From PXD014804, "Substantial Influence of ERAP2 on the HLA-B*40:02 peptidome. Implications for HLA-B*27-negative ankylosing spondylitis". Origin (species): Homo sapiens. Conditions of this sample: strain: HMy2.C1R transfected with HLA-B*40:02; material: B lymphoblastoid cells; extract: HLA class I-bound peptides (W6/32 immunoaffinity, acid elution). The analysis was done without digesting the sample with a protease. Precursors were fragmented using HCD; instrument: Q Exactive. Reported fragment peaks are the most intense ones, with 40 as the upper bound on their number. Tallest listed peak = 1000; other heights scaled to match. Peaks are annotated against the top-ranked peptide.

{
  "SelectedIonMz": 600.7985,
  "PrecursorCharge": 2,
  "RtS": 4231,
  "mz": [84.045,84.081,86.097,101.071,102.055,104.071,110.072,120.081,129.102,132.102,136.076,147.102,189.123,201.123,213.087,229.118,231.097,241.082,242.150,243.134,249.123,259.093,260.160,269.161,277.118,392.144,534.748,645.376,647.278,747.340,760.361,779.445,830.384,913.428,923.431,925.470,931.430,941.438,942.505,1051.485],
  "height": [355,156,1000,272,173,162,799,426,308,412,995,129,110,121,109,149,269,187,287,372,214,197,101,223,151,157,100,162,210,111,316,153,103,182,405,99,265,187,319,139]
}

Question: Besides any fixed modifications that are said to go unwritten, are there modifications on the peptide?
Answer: No, none.

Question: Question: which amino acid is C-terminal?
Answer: Leucine or isoleucine [L/I].

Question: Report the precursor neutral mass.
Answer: 1199.582 Da, where the mass equals 2 times (m/z − 1.00728).

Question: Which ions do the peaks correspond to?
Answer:
86.10: L/I immonium
136.08: Y immonium
132.10: y1
923.43: b7-18
243.13: y2-17
84.05: E-18 immonium
942.51: y7
760.36: b6-18
242.15: y2-18
101.07: Q immonium
231.10: a2
647.28: b5-18
259.09: b2
941.44: b7
241.08: b2-18
102.06: a1
779.45: y6
1051.49: b8-18
260.16: y2
925.47: y7-17

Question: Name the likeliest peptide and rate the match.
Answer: EEYSRLYQL 0.99